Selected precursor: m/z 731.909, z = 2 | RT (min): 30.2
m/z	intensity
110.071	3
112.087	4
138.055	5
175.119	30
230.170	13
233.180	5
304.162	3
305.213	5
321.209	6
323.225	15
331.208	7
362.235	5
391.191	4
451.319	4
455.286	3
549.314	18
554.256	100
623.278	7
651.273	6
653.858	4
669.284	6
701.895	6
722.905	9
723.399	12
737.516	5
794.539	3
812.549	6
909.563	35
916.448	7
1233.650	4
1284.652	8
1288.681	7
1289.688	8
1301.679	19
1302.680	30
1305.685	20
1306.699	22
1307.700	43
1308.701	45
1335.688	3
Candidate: (+304.21)-K(+304.21)GN(+0.98)YSER
ID confidence: 0.99
Could also be: none in contention
PTMs: a TMTpro tag on the N-terminus, a TMTpro tag on K1 and deamidation on N3; Share of listed intensity explained: 41%; Bond coverage: 6 of 6; Observed mass: 1461.803 Da
Labelled peaks:
110.071	3	?
112.087	4	immonium R-NH3
138.055	5	?
175.119	30	y1
230.170	13	?
233.180	5	?
304.162	3	y2
305.213	5	intact tag
321.209	6	?
323.225	15	?
331.208	7	?
362.235	5	?
391.191	4	y3
451.319	4	?
455.286	3	?
549.314	18	?
554.256	100	y4
623.278	7	?
651.273	6	y5-H2O
653.858	4	?
669.284	6	y5
701.895	6	?
722.905	9	parent-H2O++
723.399	12	parent-NH3++
737.516	5	b1
794.539	3	b2
812.549	6	?
909.563	35	b3
916.448	7	?
1233.650	4	?
1284.652	8	?
1288.681	7	?
1289.688	8	?
1301.679	19	?
1302.680	30	?
1305.685	20	?
1306.699	22	?
1307.700	43	?
1308.701	45	?
1335.688	3	?

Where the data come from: Organism(s): Homo sapiens. The digestion used trypsin. How were the spectra acquired? On Orbitrap Exploris 480, using HCD.